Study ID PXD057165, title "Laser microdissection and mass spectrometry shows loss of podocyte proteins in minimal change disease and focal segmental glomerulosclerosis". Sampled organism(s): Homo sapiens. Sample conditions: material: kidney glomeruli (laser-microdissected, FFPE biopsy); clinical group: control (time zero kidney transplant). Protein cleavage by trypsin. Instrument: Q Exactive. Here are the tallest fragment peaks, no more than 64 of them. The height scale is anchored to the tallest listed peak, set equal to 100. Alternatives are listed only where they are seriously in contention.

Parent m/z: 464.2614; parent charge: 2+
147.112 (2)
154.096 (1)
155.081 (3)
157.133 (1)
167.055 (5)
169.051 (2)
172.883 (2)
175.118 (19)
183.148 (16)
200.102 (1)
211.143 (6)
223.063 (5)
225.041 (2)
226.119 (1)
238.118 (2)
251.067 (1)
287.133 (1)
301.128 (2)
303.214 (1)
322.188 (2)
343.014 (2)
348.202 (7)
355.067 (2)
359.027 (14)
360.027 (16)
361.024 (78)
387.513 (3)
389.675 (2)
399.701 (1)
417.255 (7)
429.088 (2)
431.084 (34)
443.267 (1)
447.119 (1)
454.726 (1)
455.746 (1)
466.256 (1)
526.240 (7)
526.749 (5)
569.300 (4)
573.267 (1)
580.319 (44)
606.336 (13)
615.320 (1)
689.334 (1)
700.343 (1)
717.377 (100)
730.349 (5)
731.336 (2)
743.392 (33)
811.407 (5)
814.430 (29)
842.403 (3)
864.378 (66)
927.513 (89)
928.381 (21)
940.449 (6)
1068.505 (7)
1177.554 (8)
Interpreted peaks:
  175.118 y1
  183.148 a2
  211.143 b2
  303.214 y2
  348.202 b3
  417.255 y3
  455.746 parent-NH3 2+
  580.319 y4
  717.377 y5
  814.430 y6
  927.513 parent
Likeliest peptide: LPHYNKR
Match confidence: 99%
Also possible: n/a
PTMs: none
Chemical formula: C42H66N14O10
Mass error: -0.4 ppm
Share of listed intensity explained: 46%
Backbone bonds with an ion: 6 of 6
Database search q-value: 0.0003
Taxon: Homo sapiens